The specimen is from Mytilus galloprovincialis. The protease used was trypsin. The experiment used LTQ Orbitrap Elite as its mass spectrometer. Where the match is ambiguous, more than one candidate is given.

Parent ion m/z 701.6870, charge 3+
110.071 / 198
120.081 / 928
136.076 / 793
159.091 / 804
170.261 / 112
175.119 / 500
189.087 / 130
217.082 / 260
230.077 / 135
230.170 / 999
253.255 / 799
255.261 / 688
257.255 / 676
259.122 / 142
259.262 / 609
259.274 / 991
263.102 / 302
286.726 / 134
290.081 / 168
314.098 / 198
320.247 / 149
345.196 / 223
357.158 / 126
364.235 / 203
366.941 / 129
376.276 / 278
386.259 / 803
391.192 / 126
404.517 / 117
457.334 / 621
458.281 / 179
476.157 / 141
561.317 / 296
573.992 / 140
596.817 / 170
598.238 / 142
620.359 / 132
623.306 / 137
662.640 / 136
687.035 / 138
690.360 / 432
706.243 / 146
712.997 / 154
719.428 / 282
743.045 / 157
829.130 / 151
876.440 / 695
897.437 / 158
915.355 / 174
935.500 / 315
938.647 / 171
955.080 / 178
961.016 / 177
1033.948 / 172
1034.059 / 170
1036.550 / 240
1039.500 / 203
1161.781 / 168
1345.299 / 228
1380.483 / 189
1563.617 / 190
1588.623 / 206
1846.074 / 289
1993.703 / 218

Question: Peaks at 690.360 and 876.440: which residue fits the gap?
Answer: Between the peaks lies a gap of 186.080, matching tryptophan (W), for which the residue mass is 186.079.

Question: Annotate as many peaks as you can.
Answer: 175.12: y1, 561.32: y4, 690.36: y5, 876.44: y6, 1039.50: y7, 457.33: b2, 719.43: b4, 935.50: b6, 476.16: int. WEC(+57.02), 620.36: int. K(+229.16)FD, 120.08: imm F, 136.08: imm Y, 159.09: imm W, 230.17: whole tag

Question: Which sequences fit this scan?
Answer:
* VK(+229.16)FDTDEYWEC(+57.02)LIR: 99%

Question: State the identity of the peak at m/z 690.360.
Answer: Ion: y5. m/z: 690.360. Corresponds to the last 5 residues (ECLIR), charge 1+.